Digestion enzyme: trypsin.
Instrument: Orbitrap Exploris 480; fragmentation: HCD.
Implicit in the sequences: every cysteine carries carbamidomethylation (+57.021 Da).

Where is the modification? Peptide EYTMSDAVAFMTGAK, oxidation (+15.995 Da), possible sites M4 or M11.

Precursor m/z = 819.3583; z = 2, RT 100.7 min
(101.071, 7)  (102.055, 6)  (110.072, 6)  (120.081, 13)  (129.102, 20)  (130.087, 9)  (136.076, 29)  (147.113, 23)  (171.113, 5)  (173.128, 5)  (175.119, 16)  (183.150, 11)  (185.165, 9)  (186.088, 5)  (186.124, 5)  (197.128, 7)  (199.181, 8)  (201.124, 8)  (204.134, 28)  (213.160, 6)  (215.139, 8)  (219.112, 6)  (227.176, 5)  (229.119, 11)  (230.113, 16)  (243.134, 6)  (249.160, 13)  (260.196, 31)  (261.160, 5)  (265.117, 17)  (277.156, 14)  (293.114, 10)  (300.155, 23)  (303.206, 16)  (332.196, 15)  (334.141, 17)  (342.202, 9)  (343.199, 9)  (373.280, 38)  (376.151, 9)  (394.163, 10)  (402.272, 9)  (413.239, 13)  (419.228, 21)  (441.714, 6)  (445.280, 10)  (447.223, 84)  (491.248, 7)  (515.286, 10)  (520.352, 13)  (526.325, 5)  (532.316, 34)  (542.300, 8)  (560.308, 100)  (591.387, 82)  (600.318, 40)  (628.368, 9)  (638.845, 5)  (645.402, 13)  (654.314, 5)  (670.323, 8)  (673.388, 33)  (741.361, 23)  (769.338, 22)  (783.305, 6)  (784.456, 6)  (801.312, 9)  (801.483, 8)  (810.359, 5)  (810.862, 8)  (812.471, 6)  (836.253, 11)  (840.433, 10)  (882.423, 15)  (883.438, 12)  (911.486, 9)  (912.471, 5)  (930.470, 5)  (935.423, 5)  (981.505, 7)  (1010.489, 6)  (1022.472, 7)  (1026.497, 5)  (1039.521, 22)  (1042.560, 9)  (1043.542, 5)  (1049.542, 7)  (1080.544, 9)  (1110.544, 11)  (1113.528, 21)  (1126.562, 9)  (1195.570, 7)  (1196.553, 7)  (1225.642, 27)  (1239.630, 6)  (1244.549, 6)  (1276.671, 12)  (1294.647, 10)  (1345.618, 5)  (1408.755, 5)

EYTMSDAVAFM[+15.9949]TGAK, with M11 as the site. Take y7 at 741.361, y8 at 840.433 and y11 at 1113.528: this evidence fits M11 and not M4.

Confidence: very high, 98%
Fragment ions: 102.055 -> a1 | 120.081 -> immonium F | 129.102 -> y1-H2O | 130.087 -> y1-NH3 | 136.076 -> immonium Y | 147.113 -> y1 | 201.124 -> y2-NH3 | 230.113 -> int TGA | 265.117 -> a2 | 293.114 -> b2 | 376.151 -> b3-H2O | 394.163 -> b3 | 670.323 -> y6 | 741.361 -> y7 | 810.359 -> precursor-H2O^2 | 810.862 -> precursor-NH3^2 | 840.433 -> y8 | 1026.497 -> y10 | 1113.528 -> y11 | 1345.618 -> y13